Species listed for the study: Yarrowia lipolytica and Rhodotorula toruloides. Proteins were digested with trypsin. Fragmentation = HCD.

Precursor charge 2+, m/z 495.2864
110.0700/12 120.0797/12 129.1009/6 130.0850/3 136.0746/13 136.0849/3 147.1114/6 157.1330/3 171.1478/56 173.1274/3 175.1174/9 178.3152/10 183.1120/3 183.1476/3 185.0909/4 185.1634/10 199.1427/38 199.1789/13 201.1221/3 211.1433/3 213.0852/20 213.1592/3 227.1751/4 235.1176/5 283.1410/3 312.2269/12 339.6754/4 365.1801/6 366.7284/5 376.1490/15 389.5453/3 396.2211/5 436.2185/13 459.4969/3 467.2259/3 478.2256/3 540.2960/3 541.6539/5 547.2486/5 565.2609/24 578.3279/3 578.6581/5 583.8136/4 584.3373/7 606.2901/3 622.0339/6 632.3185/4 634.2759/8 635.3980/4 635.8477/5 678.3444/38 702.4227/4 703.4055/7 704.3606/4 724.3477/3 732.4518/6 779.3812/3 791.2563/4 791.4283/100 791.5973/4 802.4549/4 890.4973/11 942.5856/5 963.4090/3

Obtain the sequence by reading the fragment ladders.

The precursor is at m/z 495.2864, its charge is 2+, and its neutral mass is 988.558 Da.

For the y series, read from the C-terminus and start from water plus a proton (19.018):
y1 147.1114: +128.0936 = K
y? 365.1801: +218.0687 = a gap, perhaps A + M(+15.99), or M + S
y? 436.2185: +71.0384 = A
y? 565.2609: +129.0424 = E
y? 678.3444: +113.0835 = L/I
y? 791.4283: +113.0839 = L/I
y? 890.4973: +99.0690 = V
MH+ minus the last y ion: 99.07 = V

b series, read from the N-terminus, starting from a proton (1.007):
b2 199.1427: +198.1354 = perhaps V + V
b3 312.2269: +113.0842 = L/I

Partial sequence: VVLLEA[gap 218.0687]K. Any L could be I.

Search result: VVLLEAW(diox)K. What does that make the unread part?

Gap 218.0687 -> W(diox) (218.069)
Peptide mass: 988.559 Da (calculated).

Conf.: 0.90
Peak annotations: {"791.4283": "y(6)", "171.1478": "a(2)", "199.1427": "b(2)", "678.3444": "y(5)", "565.2609": "y(4)", "436.2185": "y(3)", "199.1789": "LL-CO internal", "312.2269": "b(3)", "890.4973": "y(7)", "185.1634": "VL-CO internal", "365.1801": "y(2)", "129.1009": "y(1)-H2O", "147.1114": "y(1)", "547.2486": "y(4)-H2O", "396.2211": "y(6) 2+", "339.6754": "y(5) 2+", "227.1751": "LL internal", "130.0850": "y(1)-NH3", "213.1592": "VL internal"}